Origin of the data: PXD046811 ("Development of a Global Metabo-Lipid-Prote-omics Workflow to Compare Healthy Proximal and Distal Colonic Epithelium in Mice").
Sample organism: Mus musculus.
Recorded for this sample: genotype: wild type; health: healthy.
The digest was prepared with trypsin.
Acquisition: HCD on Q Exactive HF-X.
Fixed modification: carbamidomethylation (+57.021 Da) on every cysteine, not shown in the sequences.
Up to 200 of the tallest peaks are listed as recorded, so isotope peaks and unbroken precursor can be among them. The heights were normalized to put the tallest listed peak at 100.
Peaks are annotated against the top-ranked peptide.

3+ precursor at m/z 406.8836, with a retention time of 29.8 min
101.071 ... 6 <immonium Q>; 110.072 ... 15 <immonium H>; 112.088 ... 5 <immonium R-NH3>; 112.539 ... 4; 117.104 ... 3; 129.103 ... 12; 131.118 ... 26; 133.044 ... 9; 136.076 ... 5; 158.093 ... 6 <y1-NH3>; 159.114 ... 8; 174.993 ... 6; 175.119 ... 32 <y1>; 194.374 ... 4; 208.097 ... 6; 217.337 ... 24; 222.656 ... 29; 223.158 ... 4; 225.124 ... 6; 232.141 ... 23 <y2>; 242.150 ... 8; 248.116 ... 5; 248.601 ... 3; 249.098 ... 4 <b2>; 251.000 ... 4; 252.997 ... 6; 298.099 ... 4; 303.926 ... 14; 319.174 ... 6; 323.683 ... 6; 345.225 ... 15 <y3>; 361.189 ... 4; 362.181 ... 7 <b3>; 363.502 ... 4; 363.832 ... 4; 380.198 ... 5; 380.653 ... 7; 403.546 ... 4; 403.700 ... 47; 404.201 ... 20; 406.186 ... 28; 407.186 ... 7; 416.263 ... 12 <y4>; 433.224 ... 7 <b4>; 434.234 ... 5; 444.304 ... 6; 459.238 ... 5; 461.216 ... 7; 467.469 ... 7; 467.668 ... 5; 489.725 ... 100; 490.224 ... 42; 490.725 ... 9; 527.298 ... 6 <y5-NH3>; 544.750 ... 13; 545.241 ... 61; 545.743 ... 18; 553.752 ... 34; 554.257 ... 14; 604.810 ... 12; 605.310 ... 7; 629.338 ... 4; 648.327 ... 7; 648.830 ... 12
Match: [-17.0265]-QHLANQQALGR
Match probability: 99%
Lower-ranked matches: none close
Mods: cyclisation to pyroglutamate on the N-terminus
Chemical formula: C51H83N19O16
Precursor mass error: +2.0 ppm
Share of listed intensity explained: 16%
Cleavages seen: 7 of 10
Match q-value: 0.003
Protein match: Laminin subunit beta-2 (Lamb2, Q61292)
Position in protein: 1383-1393
Organism: Mus musculus
Precursor neutral mass: 1217.629 Da
Order taken from the database: Q1-H2, N5-Q7